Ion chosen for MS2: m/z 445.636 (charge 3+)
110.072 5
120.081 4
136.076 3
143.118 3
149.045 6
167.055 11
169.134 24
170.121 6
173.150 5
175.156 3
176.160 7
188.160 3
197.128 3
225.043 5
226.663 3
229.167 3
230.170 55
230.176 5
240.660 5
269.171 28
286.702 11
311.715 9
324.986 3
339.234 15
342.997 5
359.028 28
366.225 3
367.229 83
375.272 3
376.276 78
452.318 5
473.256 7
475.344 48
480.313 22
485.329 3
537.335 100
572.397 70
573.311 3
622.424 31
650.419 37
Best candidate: [TMT6plex]-HIGLIPVK[TMT6plex], 0.99
Mods: a TMT 6/10/11-plex tag on the N-terminus and a TMT 6/10/11-plex tag on K8; Molecular formula: C58[13C]8H113N13[15N]2O13; Calculated monoisotopic mass: 1333.8851 Da; Intensity explained: 83%; Bond coverage: 7 of 7; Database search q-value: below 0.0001; Protein match: Harmonin (USH1C, Q9Y6N9); Location: 166-173; Residues the ladder does not order: none
Interpreted peaks:
* 110.072 = immonium H
* 169.134 = internal PV-CO
* 197.128 = internal PV
* 230.170 = whole tag
* 240.660 = b2++
* 269.171 = b3++
* 286.702 = y3++
* 339.234 = a1
* 367.229 = b1
* 376.276 = y1
* 452.318 = a2
* 475.344 = y2
* 480.313 = b2
* 537.335 = b3
* 572.397 = y3
* 622.424 = a4
* 650.419 = b4

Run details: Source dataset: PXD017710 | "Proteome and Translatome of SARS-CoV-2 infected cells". The sample originates from Homo sapiens. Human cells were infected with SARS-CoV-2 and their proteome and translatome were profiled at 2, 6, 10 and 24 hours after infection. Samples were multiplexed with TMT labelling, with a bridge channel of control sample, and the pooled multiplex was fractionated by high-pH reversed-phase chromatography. Sample conditions: run type: fraction series; material: cells; fraction: 7. enzyme=trypsin. Fragmentation by HCD; spectra measured on Q Exactive HF.